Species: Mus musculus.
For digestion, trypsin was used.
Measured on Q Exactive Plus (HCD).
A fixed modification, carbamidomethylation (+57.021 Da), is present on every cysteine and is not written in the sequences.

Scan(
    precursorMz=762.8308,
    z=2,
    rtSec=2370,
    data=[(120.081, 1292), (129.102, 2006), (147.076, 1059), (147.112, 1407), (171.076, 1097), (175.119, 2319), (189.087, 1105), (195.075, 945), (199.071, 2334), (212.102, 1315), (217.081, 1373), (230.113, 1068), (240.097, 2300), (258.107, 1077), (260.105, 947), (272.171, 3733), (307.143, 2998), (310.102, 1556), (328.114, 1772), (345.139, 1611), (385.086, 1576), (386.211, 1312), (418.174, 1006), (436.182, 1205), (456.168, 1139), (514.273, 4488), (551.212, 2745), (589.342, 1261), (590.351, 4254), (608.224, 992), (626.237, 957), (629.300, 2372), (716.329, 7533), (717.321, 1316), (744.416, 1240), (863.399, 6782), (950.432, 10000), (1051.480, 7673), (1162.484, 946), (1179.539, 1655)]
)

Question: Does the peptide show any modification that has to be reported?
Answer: No reportable modification.

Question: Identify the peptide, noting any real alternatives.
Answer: ESEQTSFSDQNPR
Match confidence: confident

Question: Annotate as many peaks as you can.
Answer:
* 175.119 = y1
* 272.171 = y2
* 386.211 = y3
* 514.273 = y4
* 629.300 = y5
* 716.329 = y6
* 863.399 = y7
* 950.432 = y8
* 1051.480 = y9
* 1179.539 = y10
* 217.081 = b2
* 199.071 = b2-18
* 328.114 = b3-18
* 456.168 = b4-18
* 189.087 = a2
* 212.102 = internal-NP
* 230.113 = internal-QT
* 240.097 = internal-EQ-18
* 258.107 = internal-EQ
* 345.139 = internal-SEQ
* 120.081 = immonium F

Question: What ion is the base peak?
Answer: The ion y8 gives the peak at m/z 950.432; it corresponds to the last 8 residues (SFSDQNPR), charge 1+.